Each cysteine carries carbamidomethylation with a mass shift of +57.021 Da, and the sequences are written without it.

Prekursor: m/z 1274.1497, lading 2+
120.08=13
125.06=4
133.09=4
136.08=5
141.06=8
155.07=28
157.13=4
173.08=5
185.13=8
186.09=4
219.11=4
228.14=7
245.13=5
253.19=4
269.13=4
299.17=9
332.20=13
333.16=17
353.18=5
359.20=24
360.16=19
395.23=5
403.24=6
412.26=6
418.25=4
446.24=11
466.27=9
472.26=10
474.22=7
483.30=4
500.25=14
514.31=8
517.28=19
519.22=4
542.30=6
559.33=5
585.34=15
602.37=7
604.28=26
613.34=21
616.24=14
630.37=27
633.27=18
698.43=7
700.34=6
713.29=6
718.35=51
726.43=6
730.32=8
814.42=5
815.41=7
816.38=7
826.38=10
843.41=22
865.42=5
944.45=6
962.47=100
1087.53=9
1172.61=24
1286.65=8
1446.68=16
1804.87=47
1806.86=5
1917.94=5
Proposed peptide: AIFANLLPGNSYNPIPFPFDPDK
Probability: 99%
Precursor mass error: +0.1 ppm | Intensity explained: 69% | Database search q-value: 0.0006 | From protein: 1-phosphatidylinositol 3-phosphate 5-kinase (PIKFYVE, Q9Y2I7) | Taxon: Homo sapiens | Residues the ladder does not order: A1-I2, P8-Y12, P14-I15, P18-F19, P21-K23
What each peak is: 120.08 -> immonium F, 136.08 -> immonium Y, 157.13 -> a2, 185.13 -> b2, 186.09 -> int(AN), 219.11 -> int(FA), 228.14 -> int(NL), 245.13 -> int(PF), 269.13 -> int(PGN), 299.17 -> int(ANL), 332.20 -> b3, 333.16 -> int(FAN), 359.20 -> y3, 360.16 -> int(PFD), 403.24 -> b4, 412.26 -> int(ANLL), 446.24 -> int(IFAN), 474.22 -> y4, 500.25 -> b5-NH3, 517.28 -> b5, 519.22 -> int(PGNSY), 602.37 -> a6, 604.28 -> int(PFPFD), 613.34 -> b6-NH3, 630.37 -> b6, 633.27 -> int(PGNSYN), 700.34 -> y6-H2O, 718.35 -> y6, 726.43 -> b7-NH3, 865.42 -> y7, 944.45 -> y8-H2O, 962.47 -> y8, 1172.61 -> y10, 1286.65 -> y11, 1804.87 -> y16

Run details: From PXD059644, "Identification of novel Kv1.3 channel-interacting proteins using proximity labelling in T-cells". The sample under study is from Homo sapiens. Sample conditions: strain: Jurkat clone E6-1; material: cells; medium: RPMI-1640 with 10% FBS. The protein sample was treated with trypsin for digestion. Recorded on Q Exactive. Processing: isotope clusters collapsed and converted to charge 1; other peaks left as measured.